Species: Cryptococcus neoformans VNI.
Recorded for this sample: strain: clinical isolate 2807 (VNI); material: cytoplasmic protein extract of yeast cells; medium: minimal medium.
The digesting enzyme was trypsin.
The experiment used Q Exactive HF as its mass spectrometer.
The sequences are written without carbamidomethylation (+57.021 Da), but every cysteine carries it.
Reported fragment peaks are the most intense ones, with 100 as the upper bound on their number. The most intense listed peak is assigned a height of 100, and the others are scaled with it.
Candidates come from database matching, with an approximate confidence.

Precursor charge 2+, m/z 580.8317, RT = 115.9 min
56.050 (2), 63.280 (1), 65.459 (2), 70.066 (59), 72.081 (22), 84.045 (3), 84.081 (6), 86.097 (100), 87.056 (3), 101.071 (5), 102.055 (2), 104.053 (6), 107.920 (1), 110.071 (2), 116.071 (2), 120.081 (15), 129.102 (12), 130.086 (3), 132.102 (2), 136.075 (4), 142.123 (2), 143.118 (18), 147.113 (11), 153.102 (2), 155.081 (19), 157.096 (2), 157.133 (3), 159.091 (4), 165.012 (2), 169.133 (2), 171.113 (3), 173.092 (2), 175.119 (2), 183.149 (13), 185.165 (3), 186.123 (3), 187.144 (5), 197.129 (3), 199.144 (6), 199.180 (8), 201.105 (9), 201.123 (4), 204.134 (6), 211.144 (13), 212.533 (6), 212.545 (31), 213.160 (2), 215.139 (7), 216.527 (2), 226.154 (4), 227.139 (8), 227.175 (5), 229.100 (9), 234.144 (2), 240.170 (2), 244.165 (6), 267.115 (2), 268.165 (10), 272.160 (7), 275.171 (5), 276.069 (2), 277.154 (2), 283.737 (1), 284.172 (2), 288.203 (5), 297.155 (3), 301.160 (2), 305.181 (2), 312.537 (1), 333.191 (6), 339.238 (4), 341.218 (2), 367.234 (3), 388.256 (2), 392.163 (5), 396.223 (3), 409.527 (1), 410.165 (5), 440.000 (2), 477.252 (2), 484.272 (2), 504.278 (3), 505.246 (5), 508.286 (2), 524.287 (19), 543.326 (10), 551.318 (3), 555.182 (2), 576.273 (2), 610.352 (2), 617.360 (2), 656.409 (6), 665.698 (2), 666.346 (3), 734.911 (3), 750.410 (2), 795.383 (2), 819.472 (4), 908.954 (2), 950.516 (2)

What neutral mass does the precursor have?
Neutral mass = 2 × (m/z − 1.00728) = 1159.649 Da.

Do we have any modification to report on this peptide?
No, none to report.

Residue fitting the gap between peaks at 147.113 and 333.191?
The separation is 186.078, consistent with tryptophan (W) at residue mass 186.079.

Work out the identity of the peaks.
y1 +K: 147.113
y2 +W: 333.191
y4 +PI: 543.326
y5 +L: 656.409
y6 +Y: 819.472
y7 +M: 950.516
y8^2 +P: 524.287
b2 +LP: 211.144
b4 +MY: 505.246
y1-H2O: 129.102
y1-NH3: 130.086
a2: 183.149
a4: 477.252
int PM-CO: 201.105
int PM: 229.100
int YL: 277.154
int PMY: 392.163
P immonium: 70.066
K-NH3 immonium: 84.081
L/I immonium: 86.097
M immonium: 104.053
Y immonium: 136.075
W immonium: 159.091

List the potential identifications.
LPMYLPIWK (confidence 0.99)

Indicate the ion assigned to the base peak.
m/z 86.097 corresponds to L/I immonium, i.e. the immonium ion of leucine or isoleucine.

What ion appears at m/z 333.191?
m/z 333.191 is identified as y2, representing the last 2 residues (WK), charge 1+.